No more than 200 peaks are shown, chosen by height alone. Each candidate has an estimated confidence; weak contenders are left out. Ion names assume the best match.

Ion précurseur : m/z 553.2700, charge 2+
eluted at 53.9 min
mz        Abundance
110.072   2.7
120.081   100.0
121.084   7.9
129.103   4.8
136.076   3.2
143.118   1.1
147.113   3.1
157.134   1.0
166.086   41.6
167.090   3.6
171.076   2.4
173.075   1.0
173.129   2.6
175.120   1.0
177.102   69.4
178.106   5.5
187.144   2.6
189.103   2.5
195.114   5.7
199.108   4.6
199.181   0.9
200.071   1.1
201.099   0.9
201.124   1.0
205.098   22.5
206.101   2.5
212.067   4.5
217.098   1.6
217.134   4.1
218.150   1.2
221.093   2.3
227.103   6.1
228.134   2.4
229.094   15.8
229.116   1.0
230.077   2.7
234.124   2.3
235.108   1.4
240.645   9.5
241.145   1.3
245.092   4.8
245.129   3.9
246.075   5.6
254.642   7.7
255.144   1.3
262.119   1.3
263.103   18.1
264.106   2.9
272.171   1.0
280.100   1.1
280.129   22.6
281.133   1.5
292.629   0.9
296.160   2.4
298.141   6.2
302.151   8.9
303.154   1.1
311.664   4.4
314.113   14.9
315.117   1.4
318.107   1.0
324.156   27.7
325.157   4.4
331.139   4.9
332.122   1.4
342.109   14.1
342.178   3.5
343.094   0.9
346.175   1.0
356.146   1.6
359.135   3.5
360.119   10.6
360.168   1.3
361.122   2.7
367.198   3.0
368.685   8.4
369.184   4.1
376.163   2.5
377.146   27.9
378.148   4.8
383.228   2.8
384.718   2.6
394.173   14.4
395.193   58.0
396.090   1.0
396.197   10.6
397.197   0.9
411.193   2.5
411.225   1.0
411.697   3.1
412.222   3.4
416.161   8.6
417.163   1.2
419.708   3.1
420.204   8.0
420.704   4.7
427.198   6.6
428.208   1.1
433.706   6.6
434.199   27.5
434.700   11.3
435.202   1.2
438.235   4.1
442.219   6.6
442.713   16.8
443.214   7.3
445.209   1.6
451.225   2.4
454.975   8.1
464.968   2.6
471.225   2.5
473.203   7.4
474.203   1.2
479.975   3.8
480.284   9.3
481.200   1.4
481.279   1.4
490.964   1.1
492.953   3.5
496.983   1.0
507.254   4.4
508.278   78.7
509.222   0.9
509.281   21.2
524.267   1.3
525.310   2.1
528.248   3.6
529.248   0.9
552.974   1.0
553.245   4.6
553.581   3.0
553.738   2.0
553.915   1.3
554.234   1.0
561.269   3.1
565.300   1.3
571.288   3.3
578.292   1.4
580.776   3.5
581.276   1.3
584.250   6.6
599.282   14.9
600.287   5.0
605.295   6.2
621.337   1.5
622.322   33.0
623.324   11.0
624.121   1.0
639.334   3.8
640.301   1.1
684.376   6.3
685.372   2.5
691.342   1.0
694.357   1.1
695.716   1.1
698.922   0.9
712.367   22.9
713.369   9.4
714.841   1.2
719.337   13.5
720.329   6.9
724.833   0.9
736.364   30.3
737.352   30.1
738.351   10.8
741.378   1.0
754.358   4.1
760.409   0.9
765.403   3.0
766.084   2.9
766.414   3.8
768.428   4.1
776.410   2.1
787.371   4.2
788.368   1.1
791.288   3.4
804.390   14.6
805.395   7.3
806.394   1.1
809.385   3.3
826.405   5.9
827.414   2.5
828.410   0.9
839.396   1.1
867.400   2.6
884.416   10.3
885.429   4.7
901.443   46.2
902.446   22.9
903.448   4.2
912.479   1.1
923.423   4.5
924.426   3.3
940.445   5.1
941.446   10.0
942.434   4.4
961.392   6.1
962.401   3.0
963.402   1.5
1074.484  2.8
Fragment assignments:
120.08	imm(F)
121.08	imm(F) iso1
166.09	y1+
167.09	y1+ iso1
177.10	a2+
178.11	a2+ iso1
195.11	int PP
199.11	int PE-CO
201.10	int NN-CO
205.10	b2+
206.10	b2+ iso1
217.13	int FP-CO
227.10	int PE
228.13	int IN
229.09	int NN
245.13	int FP
262.12	y2-H2O+
263.10	y2-NH3+
264.11	y2-NH3+ iso1
280.13	y2+
281.13	y2+ iso1
298.14	int PEA
302.15	b3+
303.15	b3+ iso1
324.16	int PPE
325.16	int PPE iso1
342.18	int INN
376.16	y3-H2O+
377.15	y3-NH3+
378.15	y3-NH3+ iso1
394.17	y3+
395.19	int PPEA
396.20	int PPEA iso1
397.20	int PPEA iso2
411.23	int PEAI
471.23	int FPPE
507.25	y4+
508.28	int PPEAI
509.28	int PPEAI iso1
528.25	b5+
529.25	b5+ iso1
561.27	y5-NH3+
571.29	a6+
578.29	y5+
599.28	b6+
600.29	b6+ iso1
622.32	int PPEAIN
623.32	int PPEAIN iso1
684.38	a7+
694.36	b7-H2O+
712.37	b7+
713.37	b7+ iso1
804.39	y7+
805.40	y7+ iso1
806.39	y7+ iso2
809.39	b8-NH3+
826.41	b8+
827.41	b8+ iso1
828.41	b8+ iso2
884.42	y8-NH3+
901.44	y8+
902.45	y8+ iso1
903.45	y8+ iso2
923.42	b9-NH3+
924.43	b9-NH3+ iso1
940.45	b9+
Plausible peptides:
- GFPPEAINNF | 99%
Molecular formula: C52H72N12O15; Calculated mass: 1104.5240 Da; Error: +1.3 ppm; Matched intensity: 61%; Cleavages seen: 7 of 9; Source protein: Glutamine--tRNA ligase (QARS1, P47897); Location: 526-535; Organism: Homo sapiens; Residues whose order the peaks leave open: G1-F2, P4-E5

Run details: Taxonomy: Homo sapiens. The peptide ions were fragmented by HCD.